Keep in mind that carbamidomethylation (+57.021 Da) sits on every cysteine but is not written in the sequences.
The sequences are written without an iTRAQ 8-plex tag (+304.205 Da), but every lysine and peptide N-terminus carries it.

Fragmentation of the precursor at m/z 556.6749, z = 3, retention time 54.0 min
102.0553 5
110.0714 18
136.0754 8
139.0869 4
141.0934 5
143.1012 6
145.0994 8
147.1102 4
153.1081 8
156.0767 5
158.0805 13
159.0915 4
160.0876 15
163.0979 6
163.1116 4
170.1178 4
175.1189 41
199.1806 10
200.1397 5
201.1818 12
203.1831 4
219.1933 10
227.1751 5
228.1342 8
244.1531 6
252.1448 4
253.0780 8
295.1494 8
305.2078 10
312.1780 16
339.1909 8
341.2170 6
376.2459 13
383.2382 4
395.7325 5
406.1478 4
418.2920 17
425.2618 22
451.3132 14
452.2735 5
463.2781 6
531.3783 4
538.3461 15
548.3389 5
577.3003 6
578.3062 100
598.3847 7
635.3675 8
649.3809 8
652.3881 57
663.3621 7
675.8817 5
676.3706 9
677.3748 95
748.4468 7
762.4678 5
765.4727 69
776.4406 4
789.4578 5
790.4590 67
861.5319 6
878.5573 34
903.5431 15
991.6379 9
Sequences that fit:
1. ASDVLILNLLHR - 99%
Modifications: only the fixed ones; Molecular formula: C68[13C]7H130N21[15N]O20; Monoisotopic mass: 1667.0037 Da; Explained intensity: 72%; Cleavages seen: 11 of 11; Source protein: Uncharacterized protein (C7M84_015073, A0A3R7MPM2); Residues: 283-294; Organism: Penaeus vannamei
Identified fragments:
175.1189  y1
312.1780  y2
425.2618  y3
538.3461  y4
652.3881  y5
765.4727  y6
383.2382  y6 2+
878.5573  y7
991.6379  y8
376.2459  b1
463.2781  b2
578.3062  b3
677.3748  b4
790.4590  b5
903.5431  b6
295.1494  y2-NH3
635.3675  y5-NH3
748.4468  y6-NH3
861.5319  y7-NH3
649.3809  a4
762.4678  a5
199.1806  LI-CO internal
200.1397  LN-CO internal
227.1751  LI internal
228.1342  LN internal
341.2170  ILN internal
110.0714  H immonium

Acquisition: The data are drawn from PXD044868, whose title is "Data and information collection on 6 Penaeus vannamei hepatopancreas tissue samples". The sample is from Penaeus vannamei. The sample: material: hepatopancreas; treatment: white spot syndrome virus infection; time: 12 h post infection. Digestion of the proteins employed trypsin. The instrument used was Q Exactive HF.